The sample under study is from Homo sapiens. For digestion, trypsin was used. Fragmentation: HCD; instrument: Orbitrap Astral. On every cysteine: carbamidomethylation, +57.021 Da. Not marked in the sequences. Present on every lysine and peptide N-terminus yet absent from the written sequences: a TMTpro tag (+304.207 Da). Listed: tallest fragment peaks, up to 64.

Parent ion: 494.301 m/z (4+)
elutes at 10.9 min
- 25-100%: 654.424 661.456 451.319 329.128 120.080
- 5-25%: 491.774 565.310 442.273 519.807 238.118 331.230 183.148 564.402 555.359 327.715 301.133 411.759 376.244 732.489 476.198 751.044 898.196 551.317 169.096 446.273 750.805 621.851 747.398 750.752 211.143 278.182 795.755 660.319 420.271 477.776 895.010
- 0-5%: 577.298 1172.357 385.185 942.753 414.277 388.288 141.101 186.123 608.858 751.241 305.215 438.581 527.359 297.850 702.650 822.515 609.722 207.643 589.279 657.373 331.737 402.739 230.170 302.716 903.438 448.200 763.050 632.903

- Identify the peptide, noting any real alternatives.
  HIVPACFLAPLK (99%)

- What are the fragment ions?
  b3 (654.424), y3 (661.456), y1 (451.319), PAC internal (329.128), F immonium (120.080), b6^2 (491.774), b7^2 (565.310), b1 (442.273), y3^2 (331.230), PL-28 internal (183.148), y2 (564.402), b2 (555.359), b3^2 (327.715), b5^2 (411.759), b4^2 (376.244), y4 (732.489), PACF internal (476.198), PA internal (169.096), b8^2 (621.851), PL internal (211.143), b2^2 (278.182), PACFLA internal (660.319), a1 (414.277), PA-28 internal (141.101), cleaved tag (305.215), a2 (527.359), b5 (822.515), PACFL internal (589.279), b9^2 (657.373)

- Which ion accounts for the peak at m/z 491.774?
  The peak at m/z 491.774 comes from b6^2, that is, the first 6 residues (HIVPAC), charge 2+.

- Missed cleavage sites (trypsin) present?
  There are none.

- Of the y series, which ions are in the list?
  y1, y2, y3 and y4.

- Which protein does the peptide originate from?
  Exportin-T (XPOT, O43592), residues 872 to 883.